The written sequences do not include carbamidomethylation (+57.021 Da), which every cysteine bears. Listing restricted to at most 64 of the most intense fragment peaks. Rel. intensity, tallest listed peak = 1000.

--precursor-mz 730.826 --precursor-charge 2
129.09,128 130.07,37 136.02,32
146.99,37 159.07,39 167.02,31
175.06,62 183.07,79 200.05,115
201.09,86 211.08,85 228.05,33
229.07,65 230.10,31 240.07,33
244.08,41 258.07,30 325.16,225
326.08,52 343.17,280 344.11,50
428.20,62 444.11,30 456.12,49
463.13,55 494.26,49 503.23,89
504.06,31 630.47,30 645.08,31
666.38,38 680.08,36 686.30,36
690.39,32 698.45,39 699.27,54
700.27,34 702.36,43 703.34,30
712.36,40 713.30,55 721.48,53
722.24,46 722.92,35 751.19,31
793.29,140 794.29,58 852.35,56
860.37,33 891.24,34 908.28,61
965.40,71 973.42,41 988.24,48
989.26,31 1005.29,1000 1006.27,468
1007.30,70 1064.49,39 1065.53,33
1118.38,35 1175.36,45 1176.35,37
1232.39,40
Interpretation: EVNIPDTNDCQR (confidence 99%)
Modifications: only the fixed ones
Molecular formula: C57H93N19O24S
Calculated monoisotopic mass: 1459.6362 Da
Intensity explained: 59%
Cleavages seen: 8 of 11
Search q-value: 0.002
Protein match: Uncharacterized protein (A0A913Y8Z2)
Taxon: Exaiptasia diaphana
Neutral mass: 1459.637 Da
Order taken from the database: T7-D9, C10-Q11
Peak labels: 175.06 (y1), 211.08 (b2-H2O), 229.07 (b2), 325.16 (b3-H2O), 343.17 (b3), 428.20 (a4), 456.12 (b4), 463.13 (y3), 503.23 (y8++), 666.38 (y11++), 793.29 (y6), 794.29 (y6 M+1), 891.24 (y7-NH3), 908.28 (y7), 988.24 (y8-NH3), 989.26 (y8-NH3 M+1), 1005.29 (y8), 1006.27 (y8 M+1), 1118.38 (y9), 1232.39 (y10)

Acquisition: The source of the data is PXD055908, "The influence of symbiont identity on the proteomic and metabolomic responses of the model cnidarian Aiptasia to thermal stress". The sample was sourced from Exaiptasia diaphana. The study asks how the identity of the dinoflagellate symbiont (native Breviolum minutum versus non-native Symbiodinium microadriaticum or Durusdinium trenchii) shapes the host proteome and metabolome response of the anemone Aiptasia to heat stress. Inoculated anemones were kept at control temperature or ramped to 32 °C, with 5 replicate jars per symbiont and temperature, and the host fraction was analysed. Protease used: trypsin. Data were collected with HCD fragmentation on Orbitrap Fusion Lumos. The fragment scans are low resolution (about ±0.5 m/z).